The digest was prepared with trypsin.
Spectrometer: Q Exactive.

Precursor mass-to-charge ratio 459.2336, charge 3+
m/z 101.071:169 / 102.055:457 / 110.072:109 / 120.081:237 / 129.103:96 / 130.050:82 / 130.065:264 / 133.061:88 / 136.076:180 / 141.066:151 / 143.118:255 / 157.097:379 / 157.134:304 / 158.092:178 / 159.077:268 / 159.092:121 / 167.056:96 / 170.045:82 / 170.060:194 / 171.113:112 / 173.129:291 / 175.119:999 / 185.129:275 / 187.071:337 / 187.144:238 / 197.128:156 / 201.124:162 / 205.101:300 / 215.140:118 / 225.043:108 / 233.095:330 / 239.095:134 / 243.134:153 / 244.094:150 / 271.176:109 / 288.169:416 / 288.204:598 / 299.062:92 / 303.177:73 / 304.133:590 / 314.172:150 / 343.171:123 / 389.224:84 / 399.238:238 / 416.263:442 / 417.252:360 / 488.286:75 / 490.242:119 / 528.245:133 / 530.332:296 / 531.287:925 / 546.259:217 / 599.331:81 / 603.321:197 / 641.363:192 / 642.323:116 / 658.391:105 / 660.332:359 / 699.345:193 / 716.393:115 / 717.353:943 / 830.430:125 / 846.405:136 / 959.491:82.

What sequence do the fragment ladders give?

With a charge of 3+, the precursor at m/z 459.2336 amounts to 1374.679 Da as a neutral molecule.

y series, C-terminal residue first, counted from water plus a proton (19.018):
y1 175.119: +156.101 = R
y2 288.204: +113.085 = L/I
y3 416.263: +128.059 = Q
y4 531.287: +115.024 = D
y5 660.332: +129.045 = E
y6 717.353: +57.021 = G
y7 830.430: +113.077 = L/I
Remaining mass between the last y ion and MH+: 545.26 = an open gap

The b ions, taken from the N-terminus, build up from a proton (1.007):
b2 233.095: +232.088 = tentatively M + T, order unknown
b3 304.133: +71.038 = A
b5 546.259: +242.126 = tentatively E + L/I, or K + N, order unknown

These singly charged ions give only part of the sequence: [232.088]A[242.126]LGEDQLR. Any L could be I.

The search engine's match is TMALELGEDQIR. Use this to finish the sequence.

Gap 232.088 -> TM (232.088)
Gap 242.126 -> LE (242.127)
Total: 1374.681 Da calculated, 1374.679 Da from the precursor.

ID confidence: confident, 99%
Fragment ions: y1 = 175.119 | y2 = 288.204 | y3 = 416.263 | y4 = 531.287 | y5 = 660.332 | y6 = 717.353 | y7 = 830.430 | b2 = 233.095 | b3 = 304.133 | b5 = 546.259 | y1-NH3 = 158.092 | y2-NH3 = 271.176 | y3-NH3 = 399.238 | y5-H2O = 642.323 | y6-H2O = 699.345 | b5-H2O = 528.245 | a2 = 205.101 | internal LG-CO = 143.118 | internal AL-CO = 157.134 | internal LG = 171.113 | internal AL = 185.129 | internal LE-CO = 215.140 | internal LE = 243.134 | internal DQ = 244.094 | internal ALE = 314.172 | imm Q = 101.071 | imm E = 102.055
Another precursor seems to contribute: ADRFLDQLELR/3 at m/z 459.25, with b2 = 187.071 | b3 = 343.171 | b4 = 490.242 | y4 = 530.332 | b5 = 603.321 | y5 = 658.391 | b7 = 846.405 | b8 = 959.491